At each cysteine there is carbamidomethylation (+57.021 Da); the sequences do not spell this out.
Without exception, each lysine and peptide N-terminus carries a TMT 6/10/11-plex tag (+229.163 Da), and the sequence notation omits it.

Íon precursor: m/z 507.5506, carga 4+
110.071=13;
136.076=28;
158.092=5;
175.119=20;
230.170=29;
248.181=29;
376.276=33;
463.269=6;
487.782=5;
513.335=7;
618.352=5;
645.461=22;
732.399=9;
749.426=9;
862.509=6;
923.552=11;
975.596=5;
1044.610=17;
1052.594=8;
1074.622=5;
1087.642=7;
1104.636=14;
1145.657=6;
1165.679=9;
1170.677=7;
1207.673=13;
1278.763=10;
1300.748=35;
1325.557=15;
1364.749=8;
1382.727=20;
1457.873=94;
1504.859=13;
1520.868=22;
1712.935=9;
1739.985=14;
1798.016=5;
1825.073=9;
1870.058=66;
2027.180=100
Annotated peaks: y1 = 175.12 | y3 = 645.46 | y5 = 923.55 | y6 = 1052.59 | y7 = 1165.68 | y8 = 1278.76 | y10 = 1504.86 | b4 = 749.43 | b5 = 862.51 | b6 = 975.60 | b7 = 1104.64 | b9 = 1382.73 | b10 = 1739.99 | y1-NH3 = 158.09 | b4-NH3 = 732.40 | prec = 2027.18 | immonium H = 110.07 | immonium Y = 136.08 | whole tag = 230.17
Best match: HRPELIEYDKLR, high, 99%
Molecular formula: C86[13C]8H153N23[15N]2O24
Theoretical neutral mass: 2026.1729 Da
Matched intensity: 46%
Bonds covered: 8 of 11
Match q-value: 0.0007
Protein match: Alpha-actinin-4 (ACTN4, O43707)
Precursor neutral mass: 2026.173 Da
Residues the ladder does not order: H1-R2, P3-E4, Y8-D9

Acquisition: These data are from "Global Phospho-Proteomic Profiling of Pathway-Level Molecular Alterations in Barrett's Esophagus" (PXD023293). The biological source of the sample is Homo sapiens. The sample: material: esophageal biopsy; multiplexed: Barrett's esophagus, paired adjacent normal and non-Barrett's control biopsies. The peptides come from proteins digested with trypsin. Measured on Q Exactive HF-X. The software merged each recognised isotope cluster into one peak at charge 1.